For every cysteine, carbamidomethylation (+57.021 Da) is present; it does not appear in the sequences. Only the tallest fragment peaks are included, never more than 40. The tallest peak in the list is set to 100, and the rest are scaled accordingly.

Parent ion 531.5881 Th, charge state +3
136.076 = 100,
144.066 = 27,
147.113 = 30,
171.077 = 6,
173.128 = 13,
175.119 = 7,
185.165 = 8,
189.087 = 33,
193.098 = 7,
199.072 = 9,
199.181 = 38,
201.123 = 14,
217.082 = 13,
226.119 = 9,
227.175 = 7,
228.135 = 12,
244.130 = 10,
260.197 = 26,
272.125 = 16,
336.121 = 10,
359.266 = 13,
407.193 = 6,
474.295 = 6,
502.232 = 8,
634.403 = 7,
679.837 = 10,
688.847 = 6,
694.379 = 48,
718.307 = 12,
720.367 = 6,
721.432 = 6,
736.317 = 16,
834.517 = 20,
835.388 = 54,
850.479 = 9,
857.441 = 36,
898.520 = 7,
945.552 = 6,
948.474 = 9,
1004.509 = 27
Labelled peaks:
147.113 y1
260.197 y2
359.266 y3
474.295 y4
694.379 y6
857.441 y7
1004.509 y8
688.847 y11^2
217.082 b2
736.317 b6
679.837 y11-18^2
199.072 b2-18
718.307 b6-18
189.087 a2
244.130 internal DK
272.125 internal GDV
336.121 internal YGD
136.076 imm. Y
Candidates, best first:
#1 N[+0.9840]TEDKFYYGDVLK (95%)
PTMs: deamidation on N1
Chemical formula: C73H105N15O25
Theoretical neutral mass: 1591.7406 Da
Precursor error: +1.2 ppm
Backbone bonds with an ion: 8 of 12
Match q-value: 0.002

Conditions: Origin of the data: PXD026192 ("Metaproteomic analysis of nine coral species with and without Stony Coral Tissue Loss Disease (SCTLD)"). Sample conditions: organism: Pseudodiploria clivosa; material: coral nubbin (tissue with skeleton). The digest was prepared with trypsin. What were the spectra measured on? Orbitrap Fusion Lumos.